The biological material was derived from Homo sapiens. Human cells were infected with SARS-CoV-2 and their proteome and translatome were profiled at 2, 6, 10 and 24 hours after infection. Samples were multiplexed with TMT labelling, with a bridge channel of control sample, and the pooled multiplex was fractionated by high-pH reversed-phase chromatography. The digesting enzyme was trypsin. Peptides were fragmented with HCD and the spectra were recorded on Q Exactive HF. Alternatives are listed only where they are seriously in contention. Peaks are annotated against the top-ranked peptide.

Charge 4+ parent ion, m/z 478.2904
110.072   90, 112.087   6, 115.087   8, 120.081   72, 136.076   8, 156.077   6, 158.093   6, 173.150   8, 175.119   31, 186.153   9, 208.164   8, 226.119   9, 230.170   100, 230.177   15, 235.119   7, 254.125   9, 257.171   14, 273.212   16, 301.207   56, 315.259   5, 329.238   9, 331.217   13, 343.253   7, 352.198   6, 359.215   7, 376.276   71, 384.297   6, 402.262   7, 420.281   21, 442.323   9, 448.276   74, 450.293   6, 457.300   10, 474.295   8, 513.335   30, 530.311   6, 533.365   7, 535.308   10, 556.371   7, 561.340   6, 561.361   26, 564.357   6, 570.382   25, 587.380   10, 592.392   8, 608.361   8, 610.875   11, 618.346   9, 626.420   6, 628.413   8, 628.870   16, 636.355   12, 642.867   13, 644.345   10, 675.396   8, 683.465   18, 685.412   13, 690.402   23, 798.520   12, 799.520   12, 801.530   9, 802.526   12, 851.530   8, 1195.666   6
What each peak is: [(376.276, "y1 +K[TMT6plex]"), (513.335, "y2 +H"), (257.171, "y2^2+"), (626.420, "y3 +I"), (851.530, "y5 +PQ"), (561.340, "y7^2+ +NR"), (610.875, "y8^2+ +V"), (675.396, "y9^2+ +E"), (301.207, "b1 +[TMT6plex]-A"), (448.276, "b2 +F"), (561.361, "b3 +L"), (690.402, "b4 +E"), (530.311, "b7^2+ +VNR"), (642.867, "b9^2+ +PQ"), (273.212, "a1"), (420.281, "a2"), (533.365, "a3"), (226.119, "int(PQ)"), (110.072, "imm. H"), (112.087, "imm. R-NH3"), (120.081, "imm. F"), (230.170, "whole tag")]
Peptide: [TMT6plex]-AFLEVNRPQIHK[TMT6plex]
Confidence: 99%
Modifications: a TMT 6/10/11-plex tag on the N-terminus and a TMT 6/10/11-plex tag on K12
Chemical formula: C82[13C]8H146N22[15N]2O21
Theoretical neutral mass: 1909.1303 Da
Precursor error: +1.1 ppm
From protein: Holliday junction recognition protein (HJURP, Q8NCD3)
Location: 358-369
Protein's organism: Homo sapiens
Residues the ladder does not order: N6-R7, P8-Q9